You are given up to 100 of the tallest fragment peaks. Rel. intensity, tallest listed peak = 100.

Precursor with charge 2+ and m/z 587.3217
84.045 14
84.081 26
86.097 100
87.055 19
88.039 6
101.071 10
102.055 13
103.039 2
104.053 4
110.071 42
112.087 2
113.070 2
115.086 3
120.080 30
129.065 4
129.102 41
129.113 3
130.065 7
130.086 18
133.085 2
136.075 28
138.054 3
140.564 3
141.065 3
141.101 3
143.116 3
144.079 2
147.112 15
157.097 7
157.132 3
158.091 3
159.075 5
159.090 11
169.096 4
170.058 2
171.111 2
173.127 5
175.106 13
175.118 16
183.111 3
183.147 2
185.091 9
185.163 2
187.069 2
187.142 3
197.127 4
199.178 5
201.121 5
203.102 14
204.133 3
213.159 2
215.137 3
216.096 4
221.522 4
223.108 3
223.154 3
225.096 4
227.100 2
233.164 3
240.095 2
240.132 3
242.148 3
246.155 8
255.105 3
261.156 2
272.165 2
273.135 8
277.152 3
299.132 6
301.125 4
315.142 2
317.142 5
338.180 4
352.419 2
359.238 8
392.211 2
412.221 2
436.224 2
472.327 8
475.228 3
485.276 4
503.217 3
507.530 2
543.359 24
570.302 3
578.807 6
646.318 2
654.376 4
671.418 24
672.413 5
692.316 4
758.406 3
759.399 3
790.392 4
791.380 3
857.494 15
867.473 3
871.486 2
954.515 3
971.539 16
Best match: TTNWQALLAR (high, 99%)
Mods: none
Elemental formula: C52H84N16O15
Theoretical neutral mass: 1172.6302 Da
Precursor mass error: -1.2 ppm
Share of listed intensity explained: 44%
Bond coverage: 8 of 9
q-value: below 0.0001
Measured neutral mass: 1172.629 Da
Fragment assignments:
mz,ion
84.05,immonium Q-NH3
86.10,immonium L/I
87.06,immonium N
101.07,immonium Q
112.09,immonium R-NH3
129.11,immonium R
158.09,y1-NH3
159.09,immonium W
175.11,a2
175.12,y1
185.09,b2-H2O
203.10,b2
246.16,y2
299.13,b3-H2O
317.14,b3
359.24,y3
472.33,y4
475.23,a4
503.22,b4
543.36,y5
578.81,p-NH3++
671.42,y6
857.49,y7
954.52,y8-NH3
971.54,y8

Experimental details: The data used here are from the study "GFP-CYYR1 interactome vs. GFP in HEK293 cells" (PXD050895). The sample analysed here came from Homo sapiens. Experimental condition: strain: HEK293; material: cell lysate; extract: GFP-Trap affinity pull-down. Digested with trypsin. For these measurements the instrument was Q Exactive HF-X and fragmentation was done by HCD.